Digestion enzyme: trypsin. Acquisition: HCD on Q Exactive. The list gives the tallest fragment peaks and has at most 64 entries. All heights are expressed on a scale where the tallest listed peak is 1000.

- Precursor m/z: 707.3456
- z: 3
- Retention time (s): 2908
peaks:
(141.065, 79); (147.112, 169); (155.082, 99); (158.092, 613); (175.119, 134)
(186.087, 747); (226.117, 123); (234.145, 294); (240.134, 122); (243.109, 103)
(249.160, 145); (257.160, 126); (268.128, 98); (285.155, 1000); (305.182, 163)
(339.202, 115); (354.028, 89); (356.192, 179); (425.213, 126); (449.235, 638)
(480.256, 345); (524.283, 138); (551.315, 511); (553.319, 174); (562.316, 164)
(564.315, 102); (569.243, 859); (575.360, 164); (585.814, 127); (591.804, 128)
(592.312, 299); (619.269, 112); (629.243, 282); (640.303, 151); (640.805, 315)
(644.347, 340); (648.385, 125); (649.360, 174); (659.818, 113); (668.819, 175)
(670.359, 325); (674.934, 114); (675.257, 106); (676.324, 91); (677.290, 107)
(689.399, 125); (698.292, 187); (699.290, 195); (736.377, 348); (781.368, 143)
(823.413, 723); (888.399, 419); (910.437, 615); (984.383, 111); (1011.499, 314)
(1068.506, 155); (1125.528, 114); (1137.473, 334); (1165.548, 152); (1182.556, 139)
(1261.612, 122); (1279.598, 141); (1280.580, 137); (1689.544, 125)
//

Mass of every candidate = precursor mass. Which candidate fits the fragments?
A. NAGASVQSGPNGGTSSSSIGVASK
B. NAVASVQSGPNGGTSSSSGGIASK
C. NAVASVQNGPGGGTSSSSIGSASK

Selected: C, NAVASVQNGPGGGTSSSSIGSASK. b and y ions that find a matching peak: 5 for A, 7 for B and 20 for C.

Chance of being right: 99%
Peak labels: 147.112 = y1+; 155.082 = GP internal; 158.092 = a2+; 186.087 = b2+; 234.145 = y2+; 243.109 = QN internal; 257.160 = a3+; 268.128 = b3-NH3+; 285.155 = b3+; 305.182 = y3+; 356.192 = b4+; 425.213 = b5-H2O+; 449.235 = y5+; 524.283 = b6-H2O+; 562.316 = y6+; 640.303 = y15++; 649.360 = y7+; 659.818 = y16-H2O++; 668.819 = y16++; 670.359 = b7+; 736.377 = y8+; 781.368 = y18-NH3++; 823.413 = y9+; 910.437 = y10+; 1011.499 = y11+; 1068.506 = y12+; 1125.528 = y13+; 1165.548 = y14-NH3+; 1182.556 = y14+; 1261.612 = y15-H2O+; 1279.598 = y15+; 1280.580 = b15-NH3+